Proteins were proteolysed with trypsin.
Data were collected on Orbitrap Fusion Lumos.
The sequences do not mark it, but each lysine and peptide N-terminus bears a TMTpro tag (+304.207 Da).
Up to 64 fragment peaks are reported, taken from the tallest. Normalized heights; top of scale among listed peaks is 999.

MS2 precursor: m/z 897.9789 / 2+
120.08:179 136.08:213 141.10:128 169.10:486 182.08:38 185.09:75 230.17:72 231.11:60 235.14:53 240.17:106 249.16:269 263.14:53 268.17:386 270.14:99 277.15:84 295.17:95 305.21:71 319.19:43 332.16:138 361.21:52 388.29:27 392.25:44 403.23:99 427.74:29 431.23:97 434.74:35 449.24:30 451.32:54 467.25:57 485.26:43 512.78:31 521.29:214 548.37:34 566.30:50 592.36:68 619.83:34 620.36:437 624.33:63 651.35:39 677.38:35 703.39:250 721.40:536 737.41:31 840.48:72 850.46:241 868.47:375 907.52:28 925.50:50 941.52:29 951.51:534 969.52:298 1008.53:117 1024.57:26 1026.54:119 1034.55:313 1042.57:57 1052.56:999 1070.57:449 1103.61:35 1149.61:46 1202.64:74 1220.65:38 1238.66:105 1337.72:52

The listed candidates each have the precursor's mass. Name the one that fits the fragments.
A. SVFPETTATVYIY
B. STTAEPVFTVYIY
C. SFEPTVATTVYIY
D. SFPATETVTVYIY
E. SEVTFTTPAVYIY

It's E: SEVTFTTPAVYIY.

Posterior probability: 0.99
Ions assigned: 1052.56 b7-18; 721.40 b4; 951.51 b6-18; 169.10 int. PA; 1070.57 b7; 620.36 b3; 268.17 int. PAV; 868.47 b5; 969.52 b6; 703.39 b4-18; 850.46 b5-18; 521.29 b2; 136.08 Imm-Y; 120.08 Imm-F; 141.10 int. PA-28; 1238.66 b9; 270.14 int. TPA; 431.23 int. PAVY; 295.17 y2; 277.15 y2-18; 840.48 a5; 305.21 whole tag; 592.36 a3; 1042.57 a7; 263.14 int. VY; 235.14 int. VY-28; 1337.72 b10; 1149.61 b8-18; 392.25 b1; 182.08 y1; 1220.65 b9-18; 449.24 int. VTFT; 941.52 a6